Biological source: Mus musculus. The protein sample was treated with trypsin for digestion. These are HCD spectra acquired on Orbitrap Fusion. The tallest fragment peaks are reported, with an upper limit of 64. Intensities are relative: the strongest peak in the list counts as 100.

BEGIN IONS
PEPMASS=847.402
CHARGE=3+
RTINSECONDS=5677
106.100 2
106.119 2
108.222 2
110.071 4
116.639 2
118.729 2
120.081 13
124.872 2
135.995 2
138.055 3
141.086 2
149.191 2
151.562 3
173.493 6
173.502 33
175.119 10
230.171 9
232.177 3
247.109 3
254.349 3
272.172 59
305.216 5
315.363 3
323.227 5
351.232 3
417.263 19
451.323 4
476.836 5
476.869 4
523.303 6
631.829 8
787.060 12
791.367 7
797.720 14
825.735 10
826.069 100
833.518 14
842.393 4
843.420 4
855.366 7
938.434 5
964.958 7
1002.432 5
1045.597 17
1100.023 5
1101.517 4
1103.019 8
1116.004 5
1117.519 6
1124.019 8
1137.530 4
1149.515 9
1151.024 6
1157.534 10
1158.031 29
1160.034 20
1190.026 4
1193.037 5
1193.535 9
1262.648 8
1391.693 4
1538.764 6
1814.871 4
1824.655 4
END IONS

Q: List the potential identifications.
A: (tmtpro)-M(ox)C(cam)NEFFEGC(cam)PDK(tmtpro)EPR
Match confidence: almost certain

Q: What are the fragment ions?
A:
F immonium	120.081
y1	175.119
y2	272.172
tag ion	305.216
y4^2+	417.263
y6^2+	523.303
y8^2+	631.829
b4-CH4SO	791.367
precursor-CH4SO^3+	826.069
y4	833.518
y11^2+	843.420
b4	855.366
b5-CH4SO	938.434
y13^2+	964.958
b5	1002.432
y6	1045.597
b6	1149.515
y8	1262.648
y9	1391.693
y10	1538.764
y12	1814.871